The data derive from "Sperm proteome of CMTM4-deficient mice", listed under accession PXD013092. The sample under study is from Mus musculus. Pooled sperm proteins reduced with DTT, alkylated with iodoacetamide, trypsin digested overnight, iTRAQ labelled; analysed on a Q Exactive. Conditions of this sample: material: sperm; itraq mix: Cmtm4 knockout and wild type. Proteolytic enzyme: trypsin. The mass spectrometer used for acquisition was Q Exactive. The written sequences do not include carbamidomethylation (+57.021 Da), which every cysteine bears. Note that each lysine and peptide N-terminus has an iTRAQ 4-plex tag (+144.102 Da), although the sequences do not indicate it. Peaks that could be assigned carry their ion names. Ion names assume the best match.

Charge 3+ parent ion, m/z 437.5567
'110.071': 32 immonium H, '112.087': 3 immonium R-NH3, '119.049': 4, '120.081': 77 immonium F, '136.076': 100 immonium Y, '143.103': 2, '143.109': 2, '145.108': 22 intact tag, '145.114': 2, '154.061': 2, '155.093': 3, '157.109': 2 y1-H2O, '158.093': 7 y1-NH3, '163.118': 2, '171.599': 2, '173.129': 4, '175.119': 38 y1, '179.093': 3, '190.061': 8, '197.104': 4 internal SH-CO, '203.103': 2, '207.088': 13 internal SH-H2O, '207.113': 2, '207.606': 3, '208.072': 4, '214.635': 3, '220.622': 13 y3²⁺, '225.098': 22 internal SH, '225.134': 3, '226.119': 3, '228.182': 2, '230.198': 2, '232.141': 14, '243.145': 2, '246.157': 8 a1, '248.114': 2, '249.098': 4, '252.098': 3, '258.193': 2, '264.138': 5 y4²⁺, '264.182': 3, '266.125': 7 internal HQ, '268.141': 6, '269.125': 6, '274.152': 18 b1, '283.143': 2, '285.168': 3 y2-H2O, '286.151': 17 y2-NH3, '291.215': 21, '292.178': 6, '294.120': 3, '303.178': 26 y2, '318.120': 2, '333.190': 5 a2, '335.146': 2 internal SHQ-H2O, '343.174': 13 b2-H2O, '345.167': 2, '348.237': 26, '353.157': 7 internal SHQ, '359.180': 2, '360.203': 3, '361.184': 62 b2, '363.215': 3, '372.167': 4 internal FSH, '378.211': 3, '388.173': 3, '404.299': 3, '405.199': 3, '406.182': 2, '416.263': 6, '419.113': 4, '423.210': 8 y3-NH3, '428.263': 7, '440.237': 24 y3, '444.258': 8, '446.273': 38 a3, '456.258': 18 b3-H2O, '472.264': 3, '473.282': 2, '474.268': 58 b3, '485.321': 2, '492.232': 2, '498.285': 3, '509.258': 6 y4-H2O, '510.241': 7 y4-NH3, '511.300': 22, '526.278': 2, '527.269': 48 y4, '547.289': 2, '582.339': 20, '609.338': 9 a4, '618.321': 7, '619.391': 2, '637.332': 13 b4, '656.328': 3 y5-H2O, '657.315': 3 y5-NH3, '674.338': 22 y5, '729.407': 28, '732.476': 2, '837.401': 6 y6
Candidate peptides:
  ESIYFSHQR (secure, 99%)
PTMs: only the fixed ones | Molecular formula: C56[13C]3H87N16[15N]O17 | Mass error: -4.1 ppm | Intensity explained: 72% | Backbone bonds with an ion: 8 of 8 | Taxon: Mus musculus | Order not fixed by the main ion series: none